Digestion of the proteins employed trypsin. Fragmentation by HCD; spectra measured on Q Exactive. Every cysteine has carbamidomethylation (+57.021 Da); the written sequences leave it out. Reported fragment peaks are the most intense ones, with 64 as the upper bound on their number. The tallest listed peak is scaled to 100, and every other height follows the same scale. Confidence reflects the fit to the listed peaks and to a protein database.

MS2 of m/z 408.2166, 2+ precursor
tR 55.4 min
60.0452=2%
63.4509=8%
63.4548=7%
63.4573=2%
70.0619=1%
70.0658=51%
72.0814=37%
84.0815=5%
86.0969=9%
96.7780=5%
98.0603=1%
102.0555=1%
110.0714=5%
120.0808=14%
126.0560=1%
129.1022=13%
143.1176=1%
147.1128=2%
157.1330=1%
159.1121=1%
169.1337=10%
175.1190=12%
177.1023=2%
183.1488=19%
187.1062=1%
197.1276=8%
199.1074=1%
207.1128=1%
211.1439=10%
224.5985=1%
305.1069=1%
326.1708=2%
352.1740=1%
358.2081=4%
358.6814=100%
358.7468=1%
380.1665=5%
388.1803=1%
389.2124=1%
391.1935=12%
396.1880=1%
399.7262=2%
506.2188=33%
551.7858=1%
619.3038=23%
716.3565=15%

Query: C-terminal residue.
Arginine, i.e. R.

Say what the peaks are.
60.05  immonium S
70.07  immonium P
72.08  immonium V
86.10  immonium L/I
102.06  immonium E
169.13  a2
175.12  y1
183.15  int(PL-28)
197.13  b2
211.14  int(PL)
326.17  int(PLD)
358.68  y6(2+)
391.19  y3
506.22  y4
619.30  y5
716.36  y6

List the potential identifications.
{"VPLDSER": "90%"}